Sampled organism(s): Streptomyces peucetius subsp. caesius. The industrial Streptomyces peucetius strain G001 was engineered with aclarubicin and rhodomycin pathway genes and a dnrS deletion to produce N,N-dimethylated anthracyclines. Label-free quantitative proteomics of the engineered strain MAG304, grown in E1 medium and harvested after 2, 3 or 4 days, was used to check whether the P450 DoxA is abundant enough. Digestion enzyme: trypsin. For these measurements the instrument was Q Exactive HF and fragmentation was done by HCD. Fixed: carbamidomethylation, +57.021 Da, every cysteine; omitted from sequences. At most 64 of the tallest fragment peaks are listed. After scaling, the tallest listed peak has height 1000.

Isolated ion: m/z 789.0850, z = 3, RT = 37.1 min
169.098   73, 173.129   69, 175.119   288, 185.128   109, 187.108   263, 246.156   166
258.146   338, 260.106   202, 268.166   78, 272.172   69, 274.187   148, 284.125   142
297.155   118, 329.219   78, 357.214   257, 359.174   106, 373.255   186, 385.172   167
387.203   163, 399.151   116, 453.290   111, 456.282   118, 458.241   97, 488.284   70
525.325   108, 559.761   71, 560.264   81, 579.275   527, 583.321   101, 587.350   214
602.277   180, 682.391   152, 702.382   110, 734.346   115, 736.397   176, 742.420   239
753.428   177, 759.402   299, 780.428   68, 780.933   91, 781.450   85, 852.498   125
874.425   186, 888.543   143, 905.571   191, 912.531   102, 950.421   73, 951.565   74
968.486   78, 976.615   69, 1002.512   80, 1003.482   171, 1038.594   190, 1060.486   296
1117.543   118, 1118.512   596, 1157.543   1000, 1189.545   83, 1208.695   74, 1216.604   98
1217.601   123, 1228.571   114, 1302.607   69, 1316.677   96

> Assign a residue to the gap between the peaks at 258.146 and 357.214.
Measured gap 99.068 versus residue mass 99.068: a match to valine (V).

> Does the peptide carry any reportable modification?
No.

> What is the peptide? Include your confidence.
SVAVVKPAQTGVAPGEDGDVDVVR [very high, 99%]

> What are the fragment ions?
{"169.098": "b2-H2O", "175.119": "y1", "187.108": "b2", "258.146": "b3", "268.166": "int VAP", "274.187": "y2", "284.125": "int PGE", "297.155": "int PAQ", "329.219": "a4", "357.214": "b4", "373.255": "y3", "399.151": "int PGED", "456.282": "b5", "488.284": "y4", "579.275": "y11^2", "587.350": "y5", "702.382": "y6", "759.402": "y7", "874.425": "y8", "1003.482": "y9", "1038.594": "b11", "1060.486": "y10", "1157.543": "y11", "1208.695": "b13", "1228.571": "y12"}

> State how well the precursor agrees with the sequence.
Error in ppm: +2.0 (calculated m/z 789.0834).

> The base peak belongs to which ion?
m/z 1157.543, ion y11, the last 11 residues (PGEDGDVDVVR), charge 1+.

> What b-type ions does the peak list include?
b2, b3, b4, b5, b11 and b13.